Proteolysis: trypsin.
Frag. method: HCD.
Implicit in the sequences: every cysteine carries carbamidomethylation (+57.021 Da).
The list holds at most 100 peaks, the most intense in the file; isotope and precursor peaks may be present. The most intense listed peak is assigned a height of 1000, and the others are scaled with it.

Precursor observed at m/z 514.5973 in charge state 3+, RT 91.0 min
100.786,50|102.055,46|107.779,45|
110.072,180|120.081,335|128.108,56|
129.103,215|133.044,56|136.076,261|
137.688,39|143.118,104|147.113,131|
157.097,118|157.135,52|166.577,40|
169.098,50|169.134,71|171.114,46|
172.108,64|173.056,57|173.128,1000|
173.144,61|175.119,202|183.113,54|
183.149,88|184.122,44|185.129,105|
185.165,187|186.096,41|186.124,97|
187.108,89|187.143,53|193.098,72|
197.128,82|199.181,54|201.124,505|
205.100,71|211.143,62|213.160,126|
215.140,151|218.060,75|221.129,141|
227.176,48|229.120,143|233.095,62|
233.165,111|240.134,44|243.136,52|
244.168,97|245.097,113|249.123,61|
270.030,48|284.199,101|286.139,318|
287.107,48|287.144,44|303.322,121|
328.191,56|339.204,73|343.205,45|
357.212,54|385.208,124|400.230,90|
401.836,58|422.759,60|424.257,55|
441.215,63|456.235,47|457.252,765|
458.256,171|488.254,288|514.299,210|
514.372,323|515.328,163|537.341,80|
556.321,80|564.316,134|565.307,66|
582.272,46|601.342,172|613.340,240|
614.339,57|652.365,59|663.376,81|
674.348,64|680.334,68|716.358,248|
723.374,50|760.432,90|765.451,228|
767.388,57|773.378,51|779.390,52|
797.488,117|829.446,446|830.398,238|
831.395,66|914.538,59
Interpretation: GDLVLDVGCGVGGPAR
Reliability: 99%
Not ruled out: nothing close
Intensity explained: 22%
Backbone bonds with an ion: 11 of 15
Stretches of unproven order: G1-D2, L5-V7, P14-A15
What each peak is:
175.12 y1
343.21 y3
172.11 y3²⁺
400.23 y4
457.25 y5
556.32 y6
613.34 y7
773.38 y8
830.40 y9
173.06 b2
286.14 b3
385.21 b4
357.21 a4
133.04 immonium C(cam)
287.14 b3+i
458.26 y5+i
614.34 y7+i
831.40 y9+i